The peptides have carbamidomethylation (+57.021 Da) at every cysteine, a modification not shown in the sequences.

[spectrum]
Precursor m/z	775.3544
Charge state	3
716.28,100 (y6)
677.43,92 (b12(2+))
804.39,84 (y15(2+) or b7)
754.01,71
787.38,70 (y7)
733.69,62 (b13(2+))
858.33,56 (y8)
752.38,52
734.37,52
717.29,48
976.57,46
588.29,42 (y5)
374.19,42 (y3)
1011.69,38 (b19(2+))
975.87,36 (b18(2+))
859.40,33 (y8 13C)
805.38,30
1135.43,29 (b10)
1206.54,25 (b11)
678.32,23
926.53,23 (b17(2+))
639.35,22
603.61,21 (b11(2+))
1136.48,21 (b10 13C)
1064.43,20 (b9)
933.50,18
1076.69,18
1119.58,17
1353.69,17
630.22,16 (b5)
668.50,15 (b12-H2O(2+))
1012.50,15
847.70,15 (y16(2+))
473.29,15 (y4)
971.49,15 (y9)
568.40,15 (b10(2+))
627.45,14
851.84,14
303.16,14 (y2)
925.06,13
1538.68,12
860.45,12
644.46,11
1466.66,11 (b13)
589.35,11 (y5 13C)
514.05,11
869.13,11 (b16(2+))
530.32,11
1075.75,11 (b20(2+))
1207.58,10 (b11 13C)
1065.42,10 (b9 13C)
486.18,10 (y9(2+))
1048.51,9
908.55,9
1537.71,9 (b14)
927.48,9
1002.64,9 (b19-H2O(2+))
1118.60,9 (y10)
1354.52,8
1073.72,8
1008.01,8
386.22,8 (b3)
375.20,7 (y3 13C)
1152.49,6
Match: (carb)-ADRDESSPYAAM(ox)LAAQDVAQR [75%]
Observed mass: 2323.041 Da

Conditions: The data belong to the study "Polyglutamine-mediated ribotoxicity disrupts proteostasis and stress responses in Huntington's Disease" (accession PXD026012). The study covers Homo sapiens and Mus musculus. Recorded for this sample: method: CID, ion trap MS/MS peak list (MaxQuant). The protein sample was treated with trypsin for digestion. Fragment tolerance: 0.5 m/z.